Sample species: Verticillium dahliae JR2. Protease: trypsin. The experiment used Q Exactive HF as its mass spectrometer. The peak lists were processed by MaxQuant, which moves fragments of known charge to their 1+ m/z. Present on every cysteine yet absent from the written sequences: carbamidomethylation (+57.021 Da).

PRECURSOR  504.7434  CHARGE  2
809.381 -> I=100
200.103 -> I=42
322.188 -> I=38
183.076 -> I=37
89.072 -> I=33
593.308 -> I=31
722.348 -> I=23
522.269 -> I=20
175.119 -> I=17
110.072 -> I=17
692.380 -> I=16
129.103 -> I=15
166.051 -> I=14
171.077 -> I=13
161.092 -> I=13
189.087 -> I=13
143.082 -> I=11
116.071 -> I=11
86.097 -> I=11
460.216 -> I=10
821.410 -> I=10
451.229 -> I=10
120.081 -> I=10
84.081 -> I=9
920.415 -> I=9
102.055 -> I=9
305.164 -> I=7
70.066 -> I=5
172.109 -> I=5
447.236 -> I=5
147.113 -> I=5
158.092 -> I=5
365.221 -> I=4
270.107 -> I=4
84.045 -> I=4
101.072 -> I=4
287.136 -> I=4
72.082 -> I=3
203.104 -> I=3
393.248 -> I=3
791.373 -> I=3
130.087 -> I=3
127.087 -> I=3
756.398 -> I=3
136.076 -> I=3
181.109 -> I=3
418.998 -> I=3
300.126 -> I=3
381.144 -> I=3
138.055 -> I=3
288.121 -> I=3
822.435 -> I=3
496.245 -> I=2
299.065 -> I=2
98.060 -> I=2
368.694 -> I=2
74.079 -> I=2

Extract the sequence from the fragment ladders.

Neutral precursor mass: 1007.472 Da, from m/z 504.7434 at charge 2+.

Starting from water plus a proton (19.018), the y series reads from the C-terminus:
y1 175.119: +156.101 = R
y2 322.188: +147.069 = F
y3 451.229: +129.041 = E
y4 522.269: +71.040 = A
y5 593.308: +71.039 = A
y6 722.348: +129.040 = E
y7 809.381: +87.033 = S
Delta mass, final y ion to intact peptide (MH+): 199.10 = possibly A + Q

Start at 1.007 (a proton) and follow the b series from the N-terminus:
b2 200.103: +199.096 = possibly A + Q
b3 287.136: +87.033 = S

Sequence with mass gaps: [gap 199.096]SEAAEFR.

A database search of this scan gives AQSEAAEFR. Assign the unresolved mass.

The gap of 199.096 is AQ, calculated 199.096.
Total: 1007.467 Da calculated, 1007.472 Da from the precursor.

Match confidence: high, 90%
Annotated peaks:
809.381: y7
200.103: b2
322.188: y2
183.076: b2-NH3
593.308: y5
722.348: y6
522.269: y4
175.119: y1
143.082: int AA
460.216: y8-H2O(2+)
451.229: y3
120.081: immonium F
920.415: y8-NH3
102.055: immonium E
305.164: y2-NH3
172.109: a2
158.092: y1-NH3
270.107: b3-NH3
84.045: immonium E-H2O
101.072: immonium Q
287.136: b3
791.373: y7-H2O
288.121: int SEA